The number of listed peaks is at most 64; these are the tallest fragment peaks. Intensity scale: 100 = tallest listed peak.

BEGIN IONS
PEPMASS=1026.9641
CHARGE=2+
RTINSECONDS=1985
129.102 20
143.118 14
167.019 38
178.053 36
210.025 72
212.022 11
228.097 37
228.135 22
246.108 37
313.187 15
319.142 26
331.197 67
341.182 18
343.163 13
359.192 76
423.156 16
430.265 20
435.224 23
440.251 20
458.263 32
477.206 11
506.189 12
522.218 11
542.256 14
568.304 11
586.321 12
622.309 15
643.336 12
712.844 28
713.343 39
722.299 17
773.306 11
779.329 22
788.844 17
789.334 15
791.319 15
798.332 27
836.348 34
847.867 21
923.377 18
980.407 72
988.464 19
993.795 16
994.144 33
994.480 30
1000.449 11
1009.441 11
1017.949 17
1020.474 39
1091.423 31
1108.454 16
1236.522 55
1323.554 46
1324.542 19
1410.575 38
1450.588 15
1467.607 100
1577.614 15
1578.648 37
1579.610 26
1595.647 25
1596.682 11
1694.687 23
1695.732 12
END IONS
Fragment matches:
319.142	y2 +HY
477.206	y4 +SA
722.299	y7 +GST
779.329	y8 +G
836.348	y9 +G
923.377	y10 +S
980.407	y11 +G
1108.454	y12 +Q
1236.522	y14 +GA
1323.554	y15 +S
1410.575	y16 +S
1467.607	y17 +G
1595.647	y18 +Q
798.332	y18^2
847.867	y19^2 +V
246.108	b3 +STG
359.192	b4 +I
458.263	b5 +V
586.321	b6 +Q
643.336	b7 +G
1091.423	y12-NH3
1450.588	y17-NH3
1578.648	y18-NH3
789.334	y18-H2O^2
228.097	b3-H2O
341.182	b4-H2O
440.251	b5-H2O
568.304	b6-H2O
713.343	b8-NH3
331.197	a4
430.265	a5
1017.949	p-H2O^2
228.135	internal-VQ
Suggested sequence: STGIVQGSSGAQGSGGGSTSAHY [99%]
Mods: none; Calculated mass: 2051.9144 Da; Explained intensity: 62%; Backbone bonds with an ion: 15 of 22; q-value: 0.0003; Protein match: Histone-arginine methyltransferase CARM1 (CARM1, Q86X55); Position in protein: 556-578; Protein's organism: Homo sapiens; Observed mass: 2051.914 Da

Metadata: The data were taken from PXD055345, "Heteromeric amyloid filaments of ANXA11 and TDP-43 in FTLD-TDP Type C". The sample derives from Homo sapiens. The proteins were cleaved with chymotrypsin. Instrument: Q Exactive Plus, HCD.